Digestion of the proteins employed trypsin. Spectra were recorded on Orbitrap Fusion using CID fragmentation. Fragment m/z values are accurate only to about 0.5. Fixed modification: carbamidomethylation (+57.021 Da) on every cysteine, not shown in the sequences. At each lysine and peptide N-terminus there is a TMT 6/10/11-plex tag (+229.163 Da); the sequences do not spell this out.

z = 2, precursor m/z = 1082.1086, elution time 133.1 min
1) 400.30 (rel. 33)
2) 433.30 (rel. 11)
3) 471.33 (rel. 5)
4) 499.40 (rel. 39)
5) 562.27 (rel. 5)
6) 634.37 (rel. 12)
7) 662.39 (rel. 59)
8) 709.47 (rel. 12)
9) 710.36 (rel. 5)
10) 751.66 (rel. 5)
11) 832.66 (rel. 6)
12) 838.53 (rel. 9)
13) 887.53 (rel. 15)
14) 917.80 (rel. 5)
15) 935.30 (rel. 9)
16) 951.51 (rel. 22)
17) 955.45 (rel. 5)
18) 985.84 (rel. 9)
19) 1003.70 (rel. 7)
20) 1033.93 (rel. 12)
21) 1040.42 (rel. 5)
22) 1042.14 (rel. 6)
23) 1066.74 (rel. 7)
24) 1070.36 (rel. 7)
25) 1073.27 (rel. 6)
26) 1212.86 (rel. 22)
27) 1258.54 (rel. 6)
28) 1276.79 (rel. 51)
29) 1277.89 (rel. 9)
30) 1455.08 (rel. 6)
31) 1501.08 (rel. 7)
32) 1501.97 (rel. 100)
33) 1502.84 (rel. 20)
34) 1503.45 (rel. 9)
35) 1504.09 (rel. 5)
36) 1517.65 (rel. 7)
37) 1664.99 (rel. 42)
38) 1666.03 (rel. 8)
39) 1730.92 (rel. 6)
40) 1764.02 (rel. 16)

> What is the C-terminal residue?
K = lysine.

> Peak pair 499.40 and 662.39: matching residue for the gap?
Spacing 162.99 -> tyrosine (Y), residue mass 163.06.

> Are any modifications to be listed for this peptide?
Negative.

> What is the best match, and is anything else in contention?
AVVYPQPLDIEFEGK
Est. probability: 99%

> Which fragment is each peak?
400.30: b2 | 433.30: y2 | 471.33: a3 | 499.40: b3 | 562.27: y3 | 634.37: a4 | 662.39: b4 | 709.47: y4 | 710.36: y4 isotope | 751.66: y11++ | 838.53: y5 | 887.53: b6 | 951.51: y6 | 1066.74: y7 | 1073.27: prec-H2O++ | 1212.86: b9 | 1276.79: y9 | 1277.89: y9 isotope | 1455.08: b11 | 1501.97: y11 | 1502.84: y11 isotope | 1664.99: y12 | 1666.03: y12 isotope | 1730.92: b13 | 1764.02: y13